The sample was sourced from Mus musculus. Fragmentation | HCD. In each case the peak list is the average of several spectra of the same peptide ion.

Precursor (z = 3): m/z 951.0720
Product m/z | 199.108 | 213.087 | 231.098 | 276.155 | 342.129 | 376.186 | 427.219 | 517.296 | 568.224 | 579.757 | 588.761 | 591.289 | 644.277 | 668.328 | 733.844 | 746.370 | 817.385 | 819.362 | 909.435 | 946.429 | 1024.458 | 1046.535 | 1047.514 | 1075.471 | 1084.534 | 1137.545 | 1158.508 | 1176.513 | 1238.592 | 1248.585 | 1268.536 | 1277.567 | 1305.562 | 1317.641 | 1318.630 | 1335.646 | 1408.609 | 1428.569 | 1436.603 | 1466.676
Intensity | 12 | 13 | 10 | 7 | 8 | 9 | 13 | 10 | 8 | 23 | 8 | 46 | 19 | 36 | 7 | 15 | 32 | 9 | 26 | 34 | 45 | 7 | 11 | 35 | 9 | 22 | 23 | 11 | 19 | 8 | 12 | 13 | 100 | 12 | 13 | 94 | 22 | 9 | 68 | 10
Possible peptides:
* Q(-17.03)PRPEPEEET(+79.97)EMPTLDYNDQIEK	confident
Molecular formula: C118H180N29O49PS | Theoretical neutral mass: 2850.1943 Da | Explained intensity: 62% | Cleavages seen: 13 of 22 | From protein: Adipocyte enhancer-binding protein 1 (Aebp1, Q640N1) | Species: Mus musculus | Order not shown by the fragments: Q1-E5, P6-E7, T10-E11, N18-D19, Q20-I21, E22-K23
Peak identities: y2 +EK at 276.155; y4 +QI at 517.296; y6 +ND at 746.370; y7 +Y at 909.435; y8 +D at 1024.458; y9 +L at 1137.545; y10 +T at 1238.592; y11 +P at 1335.646; y11^2 at 668.328; y12 +M at 1466.676; y12^2 at 733.844; b5 at 591.289; b7 +PE at 817.385; b8 +E at 946.429; b9 +E at 1075.471; y11-H2O at 1317.641; y11-NH3 at 1318.630; b10-H3PO4 at 1158.508; b10-H3PO4^2 at 579.757; b11-H3PO4^2 at 644.277; internal PT at 199.108; internal PTLD at 427.219